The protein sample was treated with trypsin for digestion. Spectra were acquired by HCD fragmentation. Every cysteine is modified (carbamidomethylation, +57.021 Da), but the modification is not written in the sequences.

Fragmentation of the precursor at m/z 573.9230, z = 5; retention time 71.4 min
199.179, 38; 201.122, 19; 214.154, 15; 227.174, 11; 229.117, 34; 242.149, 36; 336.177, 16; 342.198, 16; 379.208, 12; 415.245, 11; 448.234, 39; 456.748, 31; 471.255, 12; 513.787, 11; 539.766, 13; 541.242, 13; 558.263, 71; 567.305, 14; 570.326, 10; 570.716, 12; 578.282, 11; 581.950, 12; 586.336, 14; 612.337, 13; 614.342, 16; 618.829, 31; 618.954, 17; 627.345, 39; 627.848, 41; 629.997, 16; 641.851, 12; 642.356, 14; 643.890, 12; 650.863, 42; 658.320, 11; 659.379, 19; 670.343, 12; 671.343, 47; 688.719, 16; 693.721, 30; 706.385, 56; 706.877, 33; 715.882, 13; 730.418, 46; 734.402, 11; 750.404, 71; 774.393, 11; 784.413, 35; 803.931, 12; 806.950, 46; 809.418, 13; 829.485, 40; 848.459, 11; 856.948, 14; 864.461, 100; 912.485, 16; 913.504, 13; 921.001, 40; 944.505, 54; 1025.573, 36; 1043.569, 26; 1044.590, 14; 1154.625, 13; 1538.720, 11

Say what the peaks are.
y5 = 659.379; y6 +A = 730.418; y7 +V = 829.485; y7(2+) = 415.245; y8 +D = 944.505; y9 +V = 1043.569; y10(2+) +K = 586.336; y11(2+) +E = 650.863; y13(2+) +AQ = 750.404; y14(2+) +L = 806.950; y15(2+) +D = 864.461; y16(2+) +L = 921.001; y16(3+) = 614.342; b4 = 558.263; b5 +L = 671.343; b5(2+) = 336.177; b7 +LQ = 912.485; b7(2+) = 456.748; b8 +L = 1025.573; b10(2+) +LD = 627.345; y5-17 = 642.356; y9-17(2+) = 513.787; y11-18(2+) = 641.851; y12-17(2+) = 706.385; b4-17 = 541.242; b7-17(2+) = 448.234; b10-17(2+) = 618.829; int. LL-28 = 199.179; int. LD-28 = 201.122; int. LQ-28 = 214.154; int. LL = 227.174; int. LD = 229.117; int. LQ = 242.149; int. LLD = 342.198; b10(2+) M+1 = 627.848

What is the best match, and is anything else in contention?
KYEHLLQLLDLAQEKVDVANRLEK - 99%

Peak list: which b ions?
b4, b5, b7, b8 and b10.

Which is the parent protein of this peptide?
Periplakin (PPL, O60437), residues 596 to 619.

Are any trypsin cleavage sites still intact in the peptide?
3 missed: after K1, K15 and R21.

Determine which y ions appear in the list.
y5, y6, y7, y8, y9, y10, y11, y13, y14, y15 and y16.